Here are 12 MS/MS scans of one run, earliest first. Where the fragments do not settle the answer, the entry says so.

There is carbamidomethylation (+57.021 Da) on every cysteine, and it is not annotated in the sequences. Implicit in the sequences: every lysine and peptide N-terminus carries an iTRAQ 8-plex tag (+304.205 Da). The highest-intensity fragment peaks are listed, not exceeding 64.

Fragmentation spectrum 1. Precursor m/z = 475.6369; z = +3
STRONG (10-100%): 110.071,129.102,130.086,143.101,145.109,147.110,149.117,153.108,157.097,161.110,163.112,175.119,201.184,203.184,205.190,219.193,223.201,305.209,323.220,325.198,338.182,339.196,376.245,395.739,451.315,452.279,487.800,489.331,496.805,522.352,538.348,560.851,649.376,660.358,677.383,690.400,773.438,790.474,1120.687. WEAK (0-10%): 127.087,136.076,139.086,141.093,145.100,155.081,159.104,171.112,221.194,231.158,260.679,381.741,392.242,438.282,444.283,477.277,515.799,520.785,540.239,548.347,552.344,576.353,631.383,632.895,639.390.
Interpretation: RSELIAK
Match probability: 0.85
Precursor error: -5.9 ppm | Bonds covered: 6 of 6 | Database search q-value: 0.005 | Observed mass: 1423.889 Da
Interpreted peaks: {"b(3)++": 339.20, "y(1)": 451.32, "b(4)++": 395.74, "y(2)": 522.35, "b(4)": 790.47, "b(3)": 677.38, "b(3)-NH3": 660.36, "b(6)++": 487.80, "b(4)-NH3": 773.44, "tag ion": 305.21, "b(5)++": 452.28, "b(1)++": 231.16, "b(2)": 548.35}

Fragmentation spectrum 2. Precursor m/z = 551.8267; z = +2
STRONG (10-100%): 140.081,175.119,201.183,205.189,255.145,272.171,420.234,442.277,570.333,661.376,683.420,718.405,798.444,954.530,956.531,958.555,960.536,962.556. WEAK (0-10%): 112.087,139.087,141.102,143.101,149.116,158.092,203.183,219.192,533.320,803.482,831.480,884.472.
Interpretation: DIQGLPR
Match probability: 0.90
Precursor error: -5.5 ppm | Bonds covered: 6 of 6 | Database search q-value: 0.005 | Observed mass: 1101.639 Da
Interpreted peaks: {"y(2)-NH3": 255.15, "b(1)": 420.23, "y(6)": 683.42, "b(4)": 718.41, "y(1)": 175.12, "y(2)": 272.17, "y(4)": 442.28, "y(5)": 570.33, "b(3)": 661.38, "y(1)-NH3": 158.09, "b(2)": 533.32, "b(5)": 831.48, "imm R-NH3": 112.09}

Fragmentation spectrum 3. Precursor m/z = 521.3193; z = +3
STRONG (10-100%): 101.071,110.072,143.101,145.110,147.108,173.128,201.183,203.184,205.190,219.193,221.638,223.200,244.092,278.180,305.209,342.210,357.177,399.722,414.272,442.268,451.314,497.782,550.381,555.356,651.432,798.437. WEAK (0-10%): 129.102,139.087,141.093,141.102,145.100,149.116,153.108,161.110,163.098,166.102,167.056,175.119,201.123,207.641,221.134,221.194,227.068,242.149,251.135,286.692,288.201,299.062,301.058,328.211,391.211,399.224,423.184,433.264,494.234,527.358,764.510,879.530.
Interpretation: HLQDVTLK
Match probability: 0.35
Observed mass: 1560.936 Da
Interpreted peaks: {"b(1)": 442.27, "b(4)++": 399.72, "y(1)": 451.31, "imm H": 110.07, "b(1)++": 221.64, "b(3)++": 342.21, "a(1)": 414.27, "b(2)++": 278.18, "imm Q": 101.07, "b(4)": 798.44, "int(QD)": 244.09, "b(2)": 555.36, "tag ion": 305.21, "int(LQD)": 357.18, "int(VT-CO)": 173.13, "b(4)-NH3++": 391.21, "y(4)": 764.51, "a(2)": 527.36, "int(VT)": 201.12, "int(LQ)": 242.15, "y(5)": 879.53}

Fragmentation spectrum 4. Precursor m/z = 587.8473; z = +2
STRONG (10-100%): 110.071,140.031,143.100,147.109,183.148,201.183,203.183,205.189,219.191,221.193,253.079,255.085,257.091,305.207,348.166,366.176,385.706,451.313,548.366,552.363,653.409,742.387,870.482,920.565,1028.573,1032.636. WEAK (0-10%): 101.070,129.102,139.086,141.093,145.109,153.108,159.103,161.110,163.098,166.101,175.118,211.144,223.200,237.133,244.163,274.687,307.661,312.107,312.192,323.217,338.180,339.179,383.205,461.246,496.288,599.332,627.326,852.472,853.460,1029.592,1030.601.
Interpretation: unknown
Observed mass: 1173.680 Da

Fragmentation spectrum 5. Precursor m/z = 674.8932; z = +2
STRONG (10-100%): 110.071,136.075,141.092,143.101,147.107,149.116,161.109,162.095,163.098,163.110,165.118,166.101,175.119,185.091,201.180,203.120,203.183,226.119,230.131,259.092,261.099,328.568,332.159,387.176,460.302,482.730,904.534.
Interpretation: unknown
Observed mass: 1347.772 Da

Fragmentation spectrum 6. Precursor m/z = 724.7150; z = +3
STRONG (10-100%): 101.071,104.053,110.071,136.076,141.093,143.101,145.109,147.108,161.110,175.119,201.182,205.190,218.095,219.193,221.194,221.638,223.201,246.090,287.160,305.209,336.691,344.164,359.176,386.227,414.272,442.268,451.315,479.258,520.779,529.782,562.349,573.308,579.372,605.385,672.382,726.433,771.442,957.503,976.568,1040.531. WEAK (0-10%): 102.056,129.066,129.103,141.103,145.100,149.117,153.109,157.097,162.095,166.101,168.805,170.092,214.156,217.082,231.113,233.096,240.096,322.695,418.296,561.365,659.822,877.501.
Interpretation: no peptide assigned
Observed mass: 2171.123 Da

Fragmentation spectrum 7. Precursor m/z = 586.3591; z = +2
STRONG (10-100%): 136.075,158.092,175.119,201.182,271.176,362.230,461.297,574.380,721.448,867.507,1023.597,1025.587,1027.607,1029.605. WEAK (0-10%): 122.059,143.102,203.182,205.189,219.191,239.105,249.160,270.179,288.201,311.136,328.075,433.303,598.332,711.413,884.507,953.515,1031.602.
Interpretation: GVIFYLR
Match probability: 0.85
Precursor error: -2.7 ppm | Bonds covered: 6 of 6 | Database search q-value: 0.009 | Source protein: Apoptosis-inducing factor 1, mitochondrial (A0A1I9J7Y8) | Observed mass: 1170.704 Da
Interpreted peaks: {"y(1)": 175.12, "imm Y": 136.08, "b(1)": 362.23, "b(4)": 721.45, "b(2)": 461.30, "b(3)": 574.38, "y(1)-NH3": 158.09, "y(2)-NH3": 271.18, "a(2)": 433.30, "y(5)": 711.41, "b(5)": 884.51, "y(2)": 288.20, "y(4)": 598.33, "int(FY)": 311.14}

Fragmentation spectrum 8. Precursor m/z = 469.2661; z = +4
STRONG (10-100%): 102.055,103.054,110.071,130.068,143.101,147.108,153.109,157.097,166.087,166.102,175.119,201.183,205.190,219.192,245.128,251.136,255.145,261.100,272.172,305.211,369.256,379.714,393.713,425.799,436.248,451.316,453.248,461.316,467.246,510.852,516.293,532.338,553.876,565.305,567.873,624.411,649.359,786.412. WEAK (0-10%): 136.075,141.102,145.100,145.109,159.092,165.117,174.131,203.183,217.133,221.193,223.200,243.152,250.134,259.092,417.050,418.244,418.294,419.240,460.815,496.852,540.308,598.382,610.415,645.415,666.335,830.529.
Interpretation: MVNHFITEFK
Match probability: 0.99
Precursor error: -1.5 ppm | Bonds covered: 6 of 9 | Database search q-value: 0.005 | Observed mass: 1873.035 Da
Interpreted peaks: {"imm H": 110.07, "y(1)": 451.32, "b(4)++": 393.71, "b(3)": 649.36, "b(5)++": 467.25, "tag ion": 305.21, "b(1)": 436.25, "b(4)": 786.41, "imm E": 102.06, "b(7)-H2O++": 565.31, "y(2)": 598.38}

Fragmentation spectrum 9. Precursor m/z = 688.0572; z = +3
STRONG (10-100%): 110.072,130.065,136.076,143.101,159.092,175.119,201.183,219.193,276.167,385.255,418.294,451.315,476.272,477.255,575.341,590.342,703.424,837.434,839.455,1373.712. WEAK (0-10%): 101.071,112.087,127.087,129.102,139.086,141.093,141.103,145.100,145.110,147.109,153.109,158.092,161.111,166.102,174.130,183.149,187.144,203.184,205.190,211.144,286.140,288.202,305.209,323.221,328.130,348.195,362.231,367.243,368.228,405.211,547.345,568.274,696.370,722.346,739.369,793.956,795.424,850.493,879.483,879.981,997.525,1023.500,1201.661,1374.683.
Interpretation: GDLLFLTNRVEDPIR
Match probability: 0.95
Precursor error: -1.3 ppm | Bonds covered: 8 of 14 | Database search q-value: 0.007 | Observed mass: 2061.150 Da
Interpreted peaks: {"y(3)": 385.26, "y(1)": 175.12, "b(12)++": 839.46, "b(2)": 477.26, "b(4)": 703.42, "b(3)": 590.34, "b(13)-NH3++ iso1": 879.98, "b(1)": 362.23, "tag ion": 305.21, "b(5)": 850.49, "y(3)-NH3": 368.23, "b(13)-NH3++": 879.48, "y(1)-NH3": 158.09, "y(3)-H2O": 367.24, "y(2)": 288.20, "imm R-NH3": 112.09}

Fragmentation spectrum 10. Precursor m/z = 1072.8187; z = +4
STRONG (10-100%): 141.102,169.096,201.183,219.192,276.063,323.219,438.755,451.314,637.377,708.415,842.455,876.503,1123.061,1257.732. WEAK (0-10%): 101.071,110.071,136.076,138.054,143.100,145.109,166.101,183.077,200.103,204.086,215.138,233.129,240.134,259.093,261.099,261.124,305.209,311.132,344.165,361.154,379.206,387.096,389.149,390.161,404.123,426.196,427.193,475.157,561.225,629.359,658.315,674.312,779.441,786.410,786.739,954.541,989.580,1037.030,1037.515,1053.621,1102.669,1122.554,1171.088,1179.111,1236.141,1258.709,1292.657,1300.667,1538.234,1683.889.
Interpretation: LQHGTIVGFPNSQPYEGNILEAQCDILIPAAGEK
Match probability: 0.90
Precursor error: -0.1 ppm | Bonds covered: 14 of 33 | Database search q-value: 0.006 | Source protein: Glutamate dehydrogenase (GDH1b, A0A8K2AH81) | Observed mass: 4287.246 Da
Interpreted peaks: {"y(6)": 876.50, "y(6)++": 438.76, "y(1)": 451.31, "y(3)": 637.38, "y(4)": 708.42, "b(13)++": 842.46, "int(CD)": 276.06, "int(PA-CO)": 141.10, "int(PA)": 169.10, "b(18)++ iso1": 1123.06, "b(9)": 1257.73, "int(AQ)": 200.10, "b(19)++": 1179.11, "b(7)": 1053.62, "b(9)++": 629.36, "int(QCD)": 404.12, "y(5)": 779.44, "b(13)": 1683.89, "y(7)": 989.58, "b(6)": 954.54, "int(AQCD)": 475.16, "b(18)++": 1122.55, "b(16)++": 1037.03, "int(PNSQ)": 427.19, "imm Q": 101.07, "y(8)": 1102.67, "int(PAA)": 240.13, "tag ion": 305.21, "int(PAAGE)": 426.20, "int(PYEGNI)": 674.31, "imm H": 110.07, "int(PYE)": 390.16, "int(PYEGN)": 561.23, "imm Y": 136.08, "int(TI)": 215.14}

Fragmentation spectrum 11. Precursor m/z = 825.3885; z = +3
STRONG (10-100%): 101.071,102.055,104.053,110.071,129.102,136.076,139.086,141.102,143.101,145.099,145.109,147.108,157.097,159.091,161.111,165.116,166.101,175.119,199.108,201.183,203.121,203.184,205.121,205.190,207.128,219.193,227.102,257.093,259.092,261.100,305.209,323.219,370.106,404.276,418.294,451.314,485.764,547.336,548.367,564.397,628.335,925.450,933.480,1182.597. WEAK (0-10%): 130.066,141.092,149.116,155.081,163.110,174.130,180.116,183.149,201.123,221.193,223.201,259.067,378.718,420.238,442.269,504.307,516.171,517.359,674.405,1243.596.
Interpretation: no reliable match
Observed mass: 2473.144 Da

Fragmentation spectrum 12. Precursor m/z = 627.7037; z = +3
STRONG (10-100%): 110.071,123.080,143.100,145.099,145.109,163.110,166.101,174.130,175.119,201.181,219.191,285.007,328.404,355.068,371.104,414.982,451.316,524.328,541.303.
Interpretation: unknown
Observed mass: 1880.089 Da

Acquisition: enzyme=trypsin. Instrument: Q Exactive.